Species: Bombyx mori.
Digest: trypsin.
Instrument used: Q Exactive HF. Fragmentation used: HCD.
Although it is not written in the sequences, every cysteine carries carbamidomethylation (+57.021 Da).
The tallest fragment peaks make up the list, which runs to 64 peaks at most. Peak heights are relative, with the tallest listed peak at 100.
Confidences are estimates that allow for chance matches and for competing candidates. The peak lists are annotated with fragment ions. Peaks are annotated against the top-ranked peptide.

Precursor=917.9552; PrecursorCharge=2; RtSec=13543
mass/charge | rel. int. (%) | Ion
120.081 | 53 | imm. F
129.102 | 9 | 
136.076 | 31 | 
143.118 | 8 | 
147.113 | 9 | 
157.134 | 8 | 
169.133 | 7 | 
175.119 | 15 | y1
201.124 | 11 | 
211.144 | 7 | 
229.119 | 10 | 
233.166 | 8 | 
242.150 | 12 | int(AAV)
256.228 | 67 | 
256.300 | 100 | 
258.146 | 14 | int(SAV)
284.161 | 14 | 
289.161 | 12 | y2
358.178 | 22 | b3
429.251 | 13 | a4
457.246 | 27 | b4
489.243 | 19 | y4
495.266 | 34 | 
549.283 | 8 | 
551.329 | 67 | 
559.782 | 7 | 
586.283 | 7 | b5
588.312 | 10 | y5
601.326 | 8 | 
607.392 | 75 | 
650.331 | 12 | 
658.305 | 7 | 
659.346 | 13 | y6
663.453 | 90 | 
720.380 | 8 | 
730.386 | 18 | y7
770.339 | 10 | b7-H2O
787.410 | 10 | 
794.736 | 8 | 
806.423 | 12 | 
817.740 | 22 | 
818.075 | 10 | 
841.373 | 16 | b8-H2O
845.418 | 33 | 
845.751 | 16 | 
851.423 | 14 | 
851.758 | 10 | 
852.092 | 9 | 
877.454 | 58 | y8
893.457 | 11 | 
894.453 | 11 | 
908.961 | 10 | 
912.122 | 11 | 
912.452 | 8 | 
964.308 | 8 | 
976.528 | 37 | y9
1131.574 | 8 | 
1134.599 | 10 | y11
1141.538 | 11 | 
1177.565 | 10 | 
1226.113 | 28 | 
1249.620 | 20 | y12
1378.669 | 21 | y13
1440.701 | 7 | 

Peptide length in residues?
The peptide is 17 residues long.

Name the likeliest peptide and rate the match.
(-17.03)-QVFVEDSAVFAAVAENR
Assignment confidence: 0.99

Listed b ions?
b3, b4 and b5.

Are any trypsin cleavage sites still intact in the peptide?
None present.